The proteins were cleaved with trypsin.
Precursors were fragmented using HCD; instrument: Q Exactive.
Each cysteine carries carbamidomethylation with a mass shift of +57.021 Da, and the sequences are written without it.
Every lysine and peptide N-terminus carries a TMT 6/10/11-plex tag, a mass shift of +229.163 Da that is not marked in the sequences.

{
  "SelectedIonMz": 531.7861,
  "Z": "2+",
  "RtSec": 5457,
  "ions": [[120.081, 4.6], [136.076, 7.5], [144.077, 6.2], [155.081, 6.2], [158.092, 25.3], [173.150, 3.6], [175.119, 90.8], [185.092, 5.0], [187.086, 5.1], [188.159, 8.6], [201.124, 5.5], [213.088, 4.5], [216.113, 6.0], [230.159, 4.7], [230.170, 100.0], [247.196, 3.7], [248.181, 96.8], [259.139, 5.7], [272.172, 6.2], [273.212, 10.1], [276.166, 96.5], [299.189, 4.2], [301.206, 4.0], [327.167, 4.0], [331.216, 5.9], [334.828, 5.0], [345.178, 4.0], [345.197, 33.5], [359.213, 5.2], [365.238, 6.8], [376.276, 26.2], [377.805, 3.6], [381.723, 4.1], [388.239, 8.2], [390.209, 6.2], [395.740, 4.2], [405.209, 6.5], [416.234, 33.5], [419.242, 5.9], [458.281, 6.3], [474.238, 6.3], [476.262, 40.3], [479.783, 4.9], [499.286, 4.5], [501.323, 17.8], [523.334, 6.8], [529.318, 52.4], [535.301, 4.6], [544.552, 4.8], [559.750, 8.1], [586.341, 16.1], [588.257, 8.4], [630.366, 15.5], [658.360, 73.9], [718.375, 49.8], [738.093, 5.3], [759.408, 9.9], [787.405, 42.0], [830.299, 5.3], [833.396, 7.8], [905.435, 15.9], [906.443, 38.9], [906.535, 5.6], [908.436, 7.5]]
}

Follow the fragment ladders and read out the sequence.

Neutral mass 1061.558 Da (precursor m/z 531.7861, 2+).

y ladder (C-terminus first), start = water + proton (19.018):
y1 175.119: +156.101 = R
y2 276.166: +101.047 = T
y3 405.209: +129.043 = E
y(n) 718.375: +313.166 = a gap that this step does not resolve
Interval from the last y ion to the full peptide (MH+): 344.19 = D with the terminal +229.16

b series read N-terminus first; origin at a proton (1.007):
b1 345.197: +344.190 = D with the terminal +229.16
b2 416.234: +71.037 = A
b3 529.318: +113.084 = L/I
b4 658.360: +129.042 = E
b5 787.405: +129.045 = E
Last b ion to MH+ minus water: 257.15 = possibly R + T (order not shown)

Result: DALEETR, 1061.556 Da (calculated). The ladders do not distinguish L from I.

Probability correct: 0.95
What each peak is: 175.119 y1; 276.166 y2; 405.209 y3; 718.375 y6; 345.197 b1; 416.234 b2; 529.318 b3; 658.360 b4; 787.405 b5; 158.092 y1-NH3; 259.139 y2-NH3; 388.239 a2; 501.323 a3; 630.366 a4; 759.408 a5; 230.170 cleaved tag